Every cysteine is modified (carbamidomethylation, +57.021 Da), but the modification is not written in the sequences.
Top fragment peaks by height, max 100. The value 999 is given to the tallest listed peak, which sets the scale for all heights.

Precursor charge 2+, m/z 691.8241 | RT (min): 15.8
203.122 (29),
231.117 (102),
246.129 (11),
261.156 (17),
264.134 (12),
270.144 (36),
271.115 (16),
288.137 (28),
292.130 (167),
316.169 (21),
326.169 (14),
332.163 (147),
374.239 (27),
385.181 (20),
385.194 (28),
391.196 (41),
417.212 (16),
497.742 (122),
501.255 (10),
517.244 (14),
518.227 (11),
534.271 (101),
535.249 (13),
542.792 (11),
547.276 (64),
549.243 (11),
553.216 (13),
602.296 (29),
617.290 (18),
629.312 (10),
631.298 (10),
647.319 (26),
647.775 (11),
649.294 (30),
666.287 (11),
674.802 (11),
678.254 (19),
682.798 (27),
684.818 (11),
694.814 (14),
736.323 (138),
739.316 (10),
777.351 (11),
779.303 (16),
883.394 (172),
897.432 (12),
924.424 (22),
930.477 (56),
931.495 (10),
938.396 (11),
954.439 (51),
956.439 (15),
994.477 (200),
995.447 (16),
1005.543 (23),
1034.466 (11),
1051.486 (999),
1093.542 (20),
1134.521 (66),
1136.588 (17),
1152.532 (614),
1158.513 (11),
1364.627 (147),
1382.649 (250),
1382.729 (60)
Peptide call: MVTPAFSDCINK, 99%
Modifications: only the fixed ones
Chemical formula: C59H95N15O19S2
Precursor error: -2.4 ppm
Share of listed intensity explained: 67%
Bond coverage: 9 of 11
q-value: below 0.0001
Order not fixed by the main ion series: M1-V2, N11-K12
Explained peaks: a2+ = 203.122 | b2+ = 231.117 | y2+ = 261.156 | internal TPA = 270.144 | b3+ = 332.163 | y3+ = 374.239 | internal TPAF = 417.212 | y4-NH3+ = 517.244 | y4+ = 534.271 | y11-H2O++ = 617.290 | b6-H2O+ = 629.312 | b6+ = 647.319 | y5+ = 649.294 | internal PAFSDC = 678.254 | y6+ = 736.323 | y7+ = 883.394 | y8+ = 954.439 | y9-NH3+ = 1034.466 | y9+ = 1051.486 | y10-H2O+ = 1134.521 | y10+ = 1152.532 | parent+ = 1382.649

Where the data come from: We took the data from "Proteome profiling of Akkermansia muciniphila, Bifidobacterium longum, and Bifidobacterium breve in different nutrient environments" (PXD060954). Sample from Akkermansia muciniphila ATCC BAA-835. Cleaved with trypsin. MS/MS acquired on timsTOF Pro.